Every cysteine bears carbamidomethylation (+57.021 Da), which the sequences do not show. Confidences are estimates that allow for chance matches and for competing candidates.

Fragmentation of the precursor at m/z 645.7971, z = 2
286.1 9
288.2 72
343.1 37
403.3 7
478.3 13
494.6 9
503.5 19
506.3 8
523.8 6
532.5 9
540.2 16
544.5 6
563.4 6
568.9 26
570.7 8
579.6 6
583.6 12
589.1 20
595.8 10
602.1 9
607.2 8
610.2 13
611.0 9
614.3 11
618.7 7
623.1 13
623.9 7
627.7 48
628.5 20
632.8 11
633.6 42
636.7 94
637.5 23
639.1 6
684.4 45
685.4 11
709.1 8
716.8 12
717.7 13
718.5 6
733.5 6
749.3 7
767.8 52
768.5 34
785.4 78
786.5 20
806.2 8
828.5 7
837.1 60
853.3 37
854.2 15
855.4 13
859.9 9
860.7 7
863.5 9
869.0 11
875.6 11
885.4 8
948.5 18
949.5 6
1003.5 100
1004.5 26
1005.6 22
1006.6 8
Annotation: b10 1003.5 | p-H2O(2+) 636.7 | y7 785.4 | y2 288.2 | y6 684.4 | b4 343.1 | y10(2+) 568.9 | b10 iso1 1004.5 | y7 iso1 786.5 | y9(2+) 503.5 | y8 948.5 | y4 540.2 | a5 478.3 | y6 iso1 685.4 | b3 286.1 | b5 506.3 | b6 607.2 | y3 403.3 | y8 iso1 949.5 | b8-H2O 733.5
Peptide call: (+26)-AGMGYTGSHDLR - 70%
Observed mass: 1289.580 Da

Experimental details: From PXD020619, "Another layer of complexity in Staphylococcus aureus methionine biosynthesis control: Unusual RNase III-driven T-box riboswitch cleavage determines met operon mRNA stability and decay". Sample species: Staphylococcus aureus subsp. aureus str. Newman. Conditions of this sample: strain: Newman; material: cells; medium: chemically defined medium without methionine; treatment: methionine addition after methionine deprivation; dose: 10 mM methionine; time: 240 min after methionine addition; method: Orbitrap Elite, label-free. Digestion: trypsin. Fragmentation method: CID. MS2 resolution: low (0.5 m/z tolerance).